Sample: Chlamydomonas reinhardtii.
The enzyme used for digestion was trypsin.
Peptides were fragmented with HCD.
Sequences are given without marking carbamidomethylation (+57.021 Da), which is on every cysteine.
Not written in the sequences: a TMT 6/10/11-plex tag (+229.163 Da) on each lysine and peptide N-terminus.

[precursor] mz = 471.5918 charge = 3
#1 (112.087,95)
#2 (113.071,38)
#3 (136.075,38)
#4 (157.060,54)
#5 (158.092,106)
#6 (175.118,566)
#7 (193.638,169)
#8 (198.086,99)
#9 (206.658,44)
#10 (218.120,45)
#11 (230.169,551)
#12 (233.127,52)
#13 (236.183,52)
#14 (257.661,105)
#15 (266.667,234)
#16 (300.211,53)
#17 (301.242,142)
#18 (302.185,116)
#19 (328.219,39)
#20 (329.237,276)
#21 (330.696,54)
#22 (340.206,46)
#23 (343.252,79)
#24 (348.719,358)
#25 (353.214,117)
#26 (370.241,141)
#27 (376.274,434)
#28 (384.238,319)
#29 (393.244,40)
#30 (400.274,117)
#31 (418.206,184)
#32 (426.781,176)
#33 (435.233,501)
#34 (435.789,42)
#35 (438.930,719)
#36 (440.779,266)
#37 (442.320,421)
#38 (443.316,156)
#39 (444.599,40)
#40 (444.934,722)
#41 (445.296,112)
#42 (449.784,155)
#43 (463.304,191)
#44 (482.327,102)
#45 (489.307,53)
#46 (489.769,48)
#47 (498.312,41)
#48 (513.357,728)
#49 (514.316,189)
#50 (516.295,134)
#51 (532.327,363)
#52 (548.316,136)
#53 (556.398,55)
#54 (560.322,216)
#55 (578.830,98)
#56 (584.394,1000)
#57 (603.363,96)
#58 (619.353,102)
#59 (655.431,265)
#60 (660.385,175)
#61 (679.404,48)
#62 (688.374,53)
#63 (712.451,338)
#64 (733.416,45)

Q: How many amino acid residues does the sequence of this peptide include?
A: 9 residues long.

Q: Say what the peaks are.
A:
112.087 → imm R-NH3
136.075 → imm Y
158.092 → y1-NH3
175.118 → y1
193.638 → b1++
218.120 → y3++
230.169 → cleaved tag
348.719 → b4-H3PO4++
384.238 → b5-H3PO4++
418.206 → y3-NH3
435.233 → y3
438.930 → precursor-H3PO4+++
440.779 → b6-H3PO4++
482.327 → b2-NH3
489.307 → b7-H3PO4++
489.769 → b6++
548.316 → y4
619.353 → y5
688.374 → y6-H3PO4

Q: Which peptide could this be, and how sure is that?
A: RIQS(+79.97)ALPYR
Conf.: 99%